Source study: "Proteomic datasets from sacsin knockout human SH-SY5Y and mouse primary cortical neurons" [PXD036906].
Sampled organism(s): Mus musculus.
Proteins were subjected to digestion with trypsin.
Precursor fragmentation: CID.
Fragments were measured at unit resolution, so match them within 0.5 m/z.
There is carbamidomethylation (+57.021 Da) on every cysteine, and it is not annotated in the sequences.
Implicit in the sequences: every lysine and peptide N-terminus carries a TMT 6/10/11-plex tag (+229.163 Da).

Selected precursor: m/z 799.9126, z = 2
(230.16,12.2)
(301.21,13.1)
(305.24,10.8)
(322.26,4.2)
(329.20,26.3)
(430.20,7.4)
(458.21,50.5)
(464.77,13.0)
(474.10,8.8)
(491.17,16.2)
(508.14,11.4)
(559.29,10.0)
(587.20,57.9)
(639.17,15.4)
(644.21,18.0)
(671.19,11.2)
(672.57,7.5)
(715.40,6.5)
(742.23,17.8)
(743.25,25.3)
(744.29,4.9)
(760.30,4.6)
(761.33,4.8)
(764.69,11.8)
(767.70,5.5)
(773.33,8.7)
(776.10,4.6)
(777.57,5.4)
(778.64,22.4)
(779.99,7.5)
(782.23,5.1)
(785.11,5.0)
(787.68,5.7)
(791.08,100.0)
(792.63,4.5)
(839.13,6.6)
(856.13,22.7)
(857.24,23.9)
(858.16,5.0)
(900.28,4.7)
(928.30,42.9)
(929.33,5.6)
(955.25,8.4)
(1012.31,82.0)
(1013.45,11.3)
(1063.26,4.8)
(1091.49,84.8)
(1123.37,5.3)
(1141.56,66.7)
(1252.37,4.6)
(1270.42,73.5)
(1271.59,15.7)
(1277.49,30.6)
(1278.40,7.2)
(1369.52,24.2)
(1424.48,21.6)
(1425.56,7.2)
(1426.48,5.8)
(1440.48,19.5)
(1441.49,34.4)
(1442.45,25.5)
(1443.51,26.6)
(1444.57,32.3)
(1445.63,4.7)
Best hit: VEEGVNAYWFR, 99%
Monoisotopic mass: 1597.8092 Da; Precursor mass error: +0.9 ppm; Matched intensity: 72%; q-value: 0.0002; Species: Mus musculus; Precursor neutral mass: 1597.811 Da
Peak identities: 791.08 (parent-18^2), 1091.49 (b8), 1012.31 (y8), 1270.42 (y10), 1141.56 (y9), 587.20 (b3), 458.21 (b2), 928.30 (b7), 1277.49 (b9), 329.20 (b1), 743.25 (b5), 857.24 (b6), 856.13 (y6), 1424.48 (b10), 644.21 (b4), 742.23 (y5), 491.17 (y3-17), 1271.59 (y10 iso1), 301.21 (a1), 508.14 (y3), 1013.45 (y8 iso1), 671.19 (y4), 559.29 (a3), 955.25 (y7), 430.20 (a2), 1425.56 (b10 iso1), 1278.40 (b9 iso1), 715.40 (a5), 929.33 (b7 iso1), 1123.37 (y9-18), 858.16 (b6 iso1), 744.29 (b5 iso1), 900.28 (a7), 1252.37 (y10-18), 322.26 (y2)